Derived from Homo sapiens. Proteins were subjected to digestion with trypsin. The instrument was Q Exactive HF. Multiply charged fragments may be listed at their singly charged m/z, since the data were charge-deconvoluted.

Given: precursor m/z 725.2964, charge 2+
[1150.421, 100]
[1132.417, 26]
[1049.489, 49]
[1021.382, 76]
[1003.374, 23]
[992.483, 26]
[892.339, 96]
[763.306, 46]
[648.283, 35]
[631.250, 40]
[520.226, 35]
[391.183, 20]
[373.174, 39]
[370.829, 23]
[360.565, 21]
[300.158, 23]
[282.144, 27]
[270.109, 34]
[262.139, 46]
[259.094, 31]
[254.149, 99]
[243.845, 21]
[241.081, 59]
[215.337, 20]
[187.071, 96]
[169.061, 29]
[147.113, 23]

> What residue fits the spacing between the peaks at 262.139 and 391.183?
Observed difference: 129.044. Matching residue: glutamate (E). Residue mass: 129.043.

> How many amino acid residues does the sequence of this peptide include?
Its length is 12 residues.

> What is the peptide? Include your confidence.
EGIEEEDQEEDK
Chance of being right: 0.99
Not ruled out: none

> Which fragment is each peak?
ion	m/z
y1	147.113
y2	262.139
y3	391.183
y4	520.226
y5	648.283
y6	763.306
y7	892.339
y8	1021.382
y9	1150.421
b2	187.071
b3	300.158
y3-H2O	373.174
y5-NH3	631.250
y8-H2O	1003.374
y9-H2O	1132.417
b2-H2O	169.061
b3-H2O	282.144
int. EE-H2O	241.081
int. EE	259.094

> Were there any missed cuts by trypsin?
No.

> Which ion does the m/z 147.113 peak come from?
You are looking at y1 at m/z 147.113, which corresponds to the last residue (K), charge 1+.